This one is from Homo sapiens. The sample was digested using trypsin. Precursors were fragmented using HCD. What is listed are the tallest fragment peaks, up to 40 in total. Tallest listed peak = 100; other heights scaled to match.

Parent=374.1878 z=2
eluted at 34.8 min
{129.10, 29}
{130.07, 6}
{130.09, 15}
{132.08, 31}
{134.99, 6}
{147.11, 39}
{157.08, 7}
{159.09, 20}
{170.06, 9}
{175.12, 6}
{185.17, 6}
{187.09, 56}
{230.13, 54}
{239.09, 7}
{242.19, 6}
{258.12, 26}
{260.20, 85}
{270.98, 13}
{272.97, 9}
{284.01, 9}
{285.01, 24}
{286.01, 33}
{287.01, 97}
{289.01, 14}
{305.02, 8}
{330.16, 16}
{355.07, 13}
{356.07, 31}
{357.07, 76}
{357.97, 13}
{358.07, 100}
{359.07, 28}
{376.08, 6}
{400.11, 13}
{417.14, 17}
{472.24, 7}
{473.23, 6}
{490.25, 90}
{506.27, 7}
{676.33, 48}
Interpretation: AWDDLK (probable)
Mods: none; Molecular formula: C34H50N8O11; Monoisotopic mass: 746.3599 Da; Mass error: +1.5 ppm; Protein match: F-box only protein 3 (FBXO3, Q9UK99); Neutral mass: 746.361 Da; Order not fixed by the main ion series: none
What each peak is:
{129.10, 29} [y1-H2O]
{130.07, 6} [unknown]
{130.09, 15} [y1-NH3]
{132.08, 31} [unknown]
{134.99, 6} [unknown]
{147.11, 39} [y1]
{157.08, 7} [unknown]
{159.09, 20} [immonium W]
{170.06, 9} [unknown]
{175.12, 6} [unknown]
{185.17, 6} [unknown]
{187.09, 56} [unknown]
{230.13, 54} [a2]
{239.09, 7} [unknown]
{242.19, 6} [y2-H2O]
{258.12, 26} [b2]
{260.20, 85} [y2]
{270.98, 13} [unknown]
{272.97, 9} [unknown]
{284.01, 9} [unknown]
{285.01, 24} [unknown]
{286.01, 33} [unknown]
{287.01, 97} [unknown]
{289.01, 14} [unknown]
{305.02, 8} [unknown]
{330.16, 16} [y5-NH3++]
{355.07, 13} [unknown]
{356.07, 31} [unknown]
{357.07, 76} [unknown]
{357.97, 13} [unknown]
{358.07, 100} [unknown]
{359.07, 28} [unknown]
{376.08, 6} [unknown]
{400.11, 13} [unknown]
{417.14, 17} [internal-WDD]
{472.24, 7} [y4-H2O]
{473.23, 6} [y4-NH3]
{490.25, 90} [y4]
{506.27, 7} [unknown]
{676.33, 48} [y5]